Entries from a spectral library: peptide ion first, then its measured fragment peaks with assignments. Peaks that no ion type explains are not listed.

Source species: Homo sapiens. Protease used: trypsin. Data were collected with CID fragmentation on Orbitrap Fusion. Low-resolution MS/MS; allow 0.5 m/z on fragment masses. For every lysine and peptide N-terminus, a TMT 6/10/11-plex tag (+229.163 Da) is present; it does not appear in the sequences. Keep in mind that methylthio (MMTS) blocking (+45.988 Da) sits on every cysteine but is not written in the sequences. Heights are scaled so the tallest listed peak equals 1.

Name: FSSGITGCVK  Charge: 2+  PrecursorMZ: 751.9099
> (349.22,0.22) "a1"
> (376.28,0.59) "y1"
> (436.18,0.06) "a2"
> (464.41,0.25) "b2"
> (475.33,0.14) "y2"
> (523.32,0.07) "a3"
> (533.37,0.05) "b3-18"
> (551.37,0.22) "b3"
> (608.35,0.37) "b4"
> (609.29,0.06) "b4 13C"
> (624.39,0.14) "y3"
> (681.37,0.41) "y4"
> (682.54,0.08) "y4 13C"
> (693.43,0.27) "a5"
> (721.41,0.75) "b5"
> (722.35,0.07) "b5 13C"
> (742.97,0.79) "prec-18^2"
> (782.65,1.00) "y5"
> (822.43,0.33) "b6"
> (823.40,0.06) "b6 13C"
> (879.53,0.19) "b7"
> (895.56,0.17) "y6"
> (952.54,0.38) "y7"
> (1028.58,0.28) "b8"
> (1039.62,0.37) "y8"
> (1040.68,0.07) "y8 13C"
> (1099.60,0.06) "a9"
> (1126.56,0.76) "y9"
Probability correct: 99%

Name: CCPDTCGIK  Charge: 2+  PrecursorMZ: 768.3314
> (351.14,0.06) "a1"
> (376.19,0.39) "y1"
> (377.12,0.11) "y1 13C"
> (379.08,0.22) "b1"
> (489.27,0.06) "y2"
> (500.11,0.23) "a2"
> (528.24,0.46) "b2"
> (546.34,0.09) "y3"
> (695.43,0.15) "y4"
> (759.82,0.61) "prec-18^2"
> (796.43,1.00) "y5"
> (797.42,0.45) "y5 13C"
> (841.22,0.15) "b5"
> (1008.46,0.42) "y7"
> (1009.36,0.27) "y7 13C"
> (1157.53,0.17) "y8"
> (1160.42,0.24) "b8"
> (1161.54,0.20) "b8 13C"
Probability correct: 90%

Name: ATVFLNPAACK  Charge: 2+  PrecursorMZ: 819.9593
> (301.40,0.14) "b1"
> (376.33,0.13) "y1"
> (473.39,0.07) "a3"
> (501.35,0.31) "b3"
> (525.31,0.23) "y2"
> (579.25,0.06) "y3-17"
> (596.37,0.25) "y3"
> (648.38,0.43) "b4"
> (743.40,0.12) "b5-18"
> (761.49,0.65) "b5"
> (764.39,0.96) "y5"
> (811.29,0.53) "prec-18^2"
> (875.72,1.00) "b6"
> (878.43,0.47) "y6"
> (879.42,0.08) "y6 13C"
> (972.59,0.13) "b7"
> (991.53,0.25) "y7"
> (1114.64,0.13) "b9"
> (1138.56,0.38) "y8"
> (1237.59,0.14) "y9"
> (1263.68,0.06) "b10"
> (1338.84,0.17) "y10"
Probability correct: 99%

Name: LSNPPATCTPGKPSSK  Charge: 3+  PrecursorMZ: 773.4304
> (315.37,0.06) "a1"
> (343.23,0.11) "b1"
> (430.23,0.09) "b2"
> (516.35,0.03) "a3"
> (544.36,0.37) "b3"
> (579.79,0.26) "y7^2"
> (592.34,0.12) "y13^3"
> (641.46,0.06) "b4"
> (647.43,0.41) "y4"
> (648.42,0.06) "y4 13C"
> (746.41,0.03) "y10-18^2"
> (809.57,0.04) "b6"
> (836.62,0.56) "b12^2"
> (839.29,0.14) "y12^2"
> (879.02,0.05) "y13-18^2"
> (888.15,1.00) "y13^2"
> (910.45,0.04) "b7"
> (928.55,0.04) "b14^2"
> (945.01,0.05) "y14^2"
> (988.28,0.12) "y15^2"
> (1158.86,0.18) "y7"
> (1160.62,0.11) "b9"
Probability correct: 99%

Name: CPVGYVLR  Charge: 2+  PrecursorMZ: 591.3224
> (175.10,0.09) "y1"
> (271.22,0.08) "y2-17"
> (351.19,0.22) "a1"
> (379.16,0.48) "b1"
> (379.98,0.03) "b1 13C"
> (387.29,0.03) "y3"
> (547.39,0.03) "a3"
> (575.18,0.09) "b3"
> (576.06,0.03) "b3 13C"
> (582.25,0.12) "prec-18^2"
> (607.39,0.06) "y5"
> (632.30,0.14) "b4"
> (633.19,0.02) "b4 13C"
> (706.41,0.03) "y6"
> (795.49,0.42) "b5"
> (803.50,1.00) "y7"
> (804.65,0.11) "y7 13C"
> (866.40,0.03) "a6"
> (894.56,0.53) "b6"
> (1007.70,0.34) "b7"
Probability correct: 99%

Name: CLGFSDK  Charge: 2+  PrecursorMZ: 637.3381
> (351.08,0.10) "a1"
> (376.24,0.98) "y1"
> (377.11,0.05) "y1 13C"
> (379.18,0.26) "b1"
> (491.23,0.11) "y2"
> (492.22,0.31) "b2"
> (549.31,0.23) "b3"
> (578.35,0.20) "y3"
> (579.51,0.03) "y3 13C"
> (628.30,0.19) "prec-18^2"
> (668.37,0.05) "a4"
> (696.36,0.17) "b4"
> (725.37,0.11) "y4"
> (782.40,0.38) "y5"
> (895.47,0.28) "y6"
> (898.44,1.00) "b6"
> (899.40,0.10) "b6 13C"
Probability correct: 99%